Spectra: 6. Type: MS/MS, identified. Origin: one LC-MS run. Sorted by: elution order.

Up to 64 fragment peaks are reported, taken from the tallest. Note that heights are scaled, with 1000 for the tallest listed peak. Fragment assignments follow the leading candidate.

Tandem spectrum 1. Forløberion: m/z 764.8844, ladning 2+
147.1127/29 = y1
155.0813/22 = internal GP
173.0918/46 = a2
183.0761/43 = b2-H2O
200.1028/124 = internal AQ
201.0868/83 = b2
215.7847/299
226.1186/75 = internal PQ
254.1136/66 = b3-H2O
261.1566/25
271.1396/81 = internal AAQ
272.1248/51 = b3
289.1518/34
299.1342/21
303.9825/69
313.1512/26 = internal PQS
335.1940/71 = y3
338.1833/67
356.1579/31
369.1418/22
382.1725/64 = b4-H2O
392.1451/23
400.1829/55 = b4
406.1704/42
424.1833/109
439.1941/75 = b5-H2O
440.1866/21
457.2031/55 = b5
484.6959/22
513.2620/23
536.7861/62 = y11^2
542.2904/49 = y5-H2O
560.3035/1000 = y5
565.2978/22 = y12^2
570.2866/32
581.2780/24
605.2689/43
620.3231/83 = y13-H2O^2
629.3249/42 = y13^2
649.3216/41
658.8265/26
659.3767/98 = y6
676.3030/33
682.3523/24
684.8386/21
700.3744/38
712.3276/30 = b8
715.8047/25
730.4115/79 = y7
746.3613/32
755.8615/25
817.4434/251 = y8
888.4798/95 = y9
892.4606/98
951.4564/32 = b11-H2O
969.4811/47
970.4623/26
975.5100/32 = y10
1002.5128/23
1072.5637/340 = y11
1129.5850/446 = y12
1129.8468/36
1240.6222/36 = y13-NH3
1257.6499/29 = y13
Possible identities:
* EAAQGPSASAVPQSTK: 0.99

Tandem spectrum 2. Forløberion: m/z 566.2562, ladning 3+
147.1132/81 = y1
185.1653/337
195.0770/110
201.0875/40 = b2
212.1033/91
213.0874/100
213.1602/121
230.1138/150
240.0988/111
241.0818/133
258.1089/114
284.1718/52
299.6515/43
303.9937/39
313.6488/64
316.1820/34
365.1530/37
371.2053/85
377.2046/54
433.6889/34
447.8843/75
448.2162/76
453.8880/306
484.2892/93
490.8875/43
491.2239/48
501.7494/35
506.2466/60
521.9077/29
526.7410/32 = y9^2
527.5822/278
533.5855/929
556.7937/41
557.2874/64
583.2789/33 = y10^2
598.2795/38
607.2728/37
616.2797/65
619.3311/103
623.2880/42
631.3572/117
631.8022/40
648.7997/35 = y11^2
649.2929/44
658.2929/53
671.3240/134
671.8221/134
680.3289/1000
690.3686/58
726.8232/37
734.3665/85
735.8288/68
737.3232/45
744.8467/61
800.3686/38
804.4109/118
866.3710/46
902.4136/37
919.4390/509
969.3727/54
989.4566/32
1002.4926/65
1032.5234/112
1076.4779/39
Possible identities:
* EAAEMLTADM(+15.99)DAERK: 0.90
Likely also present: VLDNAIETEK (2+), giving b2 213.16, y3 377.20, y4 506.25, y5 619.33, y6 690.37, y7 804.41, y8 919.44, y9 1032.52

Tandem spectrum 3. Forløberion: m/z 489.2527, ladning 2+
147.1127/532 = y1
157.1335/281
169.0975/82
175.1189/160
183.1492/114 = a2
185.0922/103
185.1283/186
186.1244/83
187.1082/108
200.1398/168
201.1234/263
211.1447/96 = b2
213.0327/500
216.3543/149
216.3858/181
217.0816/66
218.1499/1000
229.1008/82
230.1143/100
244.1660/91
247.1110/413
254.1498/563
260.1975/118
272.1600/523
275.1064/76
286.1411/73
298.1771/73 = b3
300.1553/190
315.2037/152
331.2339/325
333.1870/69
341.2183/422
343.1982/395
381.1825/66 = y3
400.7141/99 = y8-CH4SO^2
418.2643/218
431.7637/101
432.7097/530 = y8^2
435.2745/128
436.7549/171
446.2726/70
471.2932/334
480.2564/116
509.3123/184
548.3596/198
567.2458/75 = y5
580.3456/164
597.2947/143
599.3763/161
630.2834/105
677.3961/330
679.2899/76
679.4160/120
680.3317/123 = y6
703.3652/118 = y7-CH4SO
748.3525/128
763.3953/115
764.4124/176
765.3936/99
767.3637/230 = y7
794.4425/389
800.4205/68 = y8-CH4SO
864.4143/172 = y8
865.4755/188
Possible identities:
* IPSLADSM(+15.99)K: 0.99
Likely also present: LADVAPAPPK (2+), giving b2 185.13, y2 244.17, b3 300.16, y3 341.22, y5 509.31, y6 580.35, y7 679.42, y8 794.44, y9 865.48

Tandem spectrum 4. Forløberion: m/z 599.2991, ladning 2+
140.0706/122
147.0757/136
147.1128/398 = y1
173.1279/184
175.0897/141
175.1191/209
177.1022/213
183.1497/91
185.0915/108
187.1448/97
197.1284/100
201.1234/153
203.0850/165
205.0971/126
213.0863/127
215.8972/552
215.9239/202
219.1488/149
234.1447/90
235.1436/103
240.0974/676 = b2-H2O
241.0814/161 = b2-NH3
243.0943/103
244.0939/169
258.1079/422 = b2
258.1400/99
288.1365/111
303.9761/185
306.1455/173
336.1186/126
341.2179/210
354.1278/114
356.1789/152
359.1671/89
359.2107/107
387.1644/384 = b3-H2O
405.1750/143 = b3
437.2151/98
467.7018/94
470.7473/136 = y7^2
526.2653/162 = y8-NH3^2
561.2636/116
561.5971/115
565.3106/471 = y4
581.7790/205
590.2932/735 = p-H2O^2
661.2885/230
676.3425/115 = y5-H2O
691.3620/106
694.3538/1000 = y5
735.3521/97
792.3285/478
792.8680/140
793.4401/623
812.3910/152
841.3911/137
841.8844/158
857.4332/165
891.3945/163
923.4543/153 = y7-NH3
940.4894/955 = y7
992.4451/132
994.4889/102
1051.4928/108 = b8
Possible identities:
* EQFVEFRDK: 0.98

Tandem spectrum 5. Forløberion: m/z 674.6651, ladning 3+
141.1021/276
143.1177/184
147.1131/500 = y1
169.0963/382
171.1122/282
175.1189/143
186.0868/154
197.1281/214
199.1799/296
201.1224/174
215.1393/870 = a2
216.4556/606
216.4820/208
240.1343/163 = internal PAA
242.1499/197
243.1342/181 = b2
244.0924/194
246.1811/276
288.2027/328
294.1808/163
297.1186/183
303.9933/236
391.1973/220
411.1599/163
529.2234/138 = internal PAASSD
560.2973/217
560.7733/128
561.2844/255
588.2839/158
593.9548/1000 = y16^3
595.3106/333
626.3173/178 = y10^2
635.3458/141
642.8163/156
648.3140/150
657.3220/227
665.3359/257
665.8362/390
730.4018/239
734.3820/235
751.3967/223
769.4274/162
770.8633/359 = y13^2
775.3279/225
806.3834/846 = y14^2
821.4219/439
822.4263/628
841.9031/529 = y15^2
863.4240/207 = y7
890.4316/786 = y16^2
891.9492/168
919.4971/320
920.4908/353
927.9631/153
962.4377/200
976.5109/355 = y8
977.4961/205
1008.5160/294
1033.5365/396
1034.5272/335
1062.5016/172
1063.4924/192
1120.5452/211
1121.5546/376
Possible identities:
* ELPAASSDFQLQEERSSK: 0.90

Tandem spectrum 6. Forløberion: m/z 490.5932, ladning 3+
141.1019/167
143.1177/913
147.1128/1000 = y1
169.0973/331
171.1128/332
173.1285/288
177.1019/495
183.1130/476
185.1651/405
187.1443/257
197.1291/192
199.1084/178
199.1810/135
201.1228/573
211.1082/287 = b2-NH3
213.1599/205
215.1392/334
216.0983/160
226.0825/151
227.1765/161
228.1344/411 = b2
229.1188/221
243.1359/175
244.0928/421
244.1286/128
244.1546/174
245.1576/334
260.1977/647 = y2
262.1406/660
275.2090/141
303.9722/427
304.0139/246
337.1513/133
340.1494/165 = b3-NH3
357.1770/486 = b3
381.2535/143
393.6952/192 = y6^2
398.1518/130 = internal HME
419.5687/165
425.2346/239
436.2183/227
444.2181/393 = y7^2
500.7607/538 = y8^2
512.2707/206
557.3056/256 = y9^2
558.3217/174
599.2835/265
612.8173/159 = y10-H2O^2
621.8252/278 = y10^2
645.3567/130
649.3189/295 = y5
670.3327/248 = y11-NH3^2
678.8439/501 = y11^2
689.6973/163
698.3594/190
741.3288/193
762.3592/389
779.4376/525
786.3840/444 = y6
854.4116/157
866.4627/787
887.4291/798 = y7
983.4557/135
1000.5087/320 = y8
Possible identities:
* LNELLTHMEELK: 0.99

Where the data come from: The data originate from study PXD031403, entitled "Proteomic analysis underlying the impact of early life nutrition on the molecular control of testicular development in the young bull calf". Species: Bos taurus. Sample details: material: testes parenchyma. Proteins were subjected to digestion with trypsin. The instrument in this experiment was Q Exactive; ions were fragmented by HCD.